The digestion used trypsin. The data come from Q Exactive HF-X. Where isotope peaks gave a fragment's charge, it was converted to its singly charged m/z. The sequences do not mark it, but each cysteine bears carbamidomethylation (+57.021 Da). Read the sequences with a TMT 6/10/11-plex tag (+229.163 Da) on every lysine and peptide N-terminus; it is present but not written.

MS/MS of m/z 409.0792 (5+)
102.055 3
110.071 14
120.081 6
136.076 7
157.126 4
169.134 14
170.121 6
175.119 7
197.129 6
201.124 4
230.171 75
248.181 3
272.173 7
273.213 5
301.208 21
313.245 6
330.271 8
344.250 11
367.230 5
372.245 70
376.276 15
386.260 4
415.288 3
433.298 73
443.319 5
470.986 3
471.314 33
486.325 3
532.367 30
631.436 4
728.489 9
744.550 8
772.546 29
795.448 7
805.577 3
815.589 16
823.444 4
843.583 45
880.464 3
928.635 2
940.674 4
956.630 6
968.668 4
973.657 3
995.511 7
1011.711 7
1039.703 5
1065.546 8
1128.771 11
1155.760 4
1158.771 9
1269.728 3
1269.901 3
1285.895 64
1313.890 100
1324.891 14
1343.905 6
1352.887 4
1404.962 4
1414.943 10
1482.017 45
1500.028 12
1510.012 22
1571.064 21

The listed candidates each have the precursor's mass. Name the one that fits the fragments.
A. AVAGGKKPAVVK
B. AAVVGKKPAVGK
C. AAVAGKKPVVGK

C
Ion matches (b and y): 4 for A, 8 for B and 14 for C.

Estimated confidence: confident
Marked peaks: internal PV-CO 169.134; internal PV 197.129; intact tag 230.171; a1 273.213; b1 301.208; a2 344.250; b2 372.245; y1 376.276; y2-H2O 415.288; y2 433.298; a3 443.319; b8(3+) 470.986; b3 471.314; internal AGK 486.325; y3 532.367; y4 631.436; y5 728.489; internal GKK 772.546; internal AGKK 843.583; a6 928.635; b6 956.630; a7 1285.895; b7 1313.890; a9 1482.017; y8 1500.028; b9 1510.012; y9 1571.064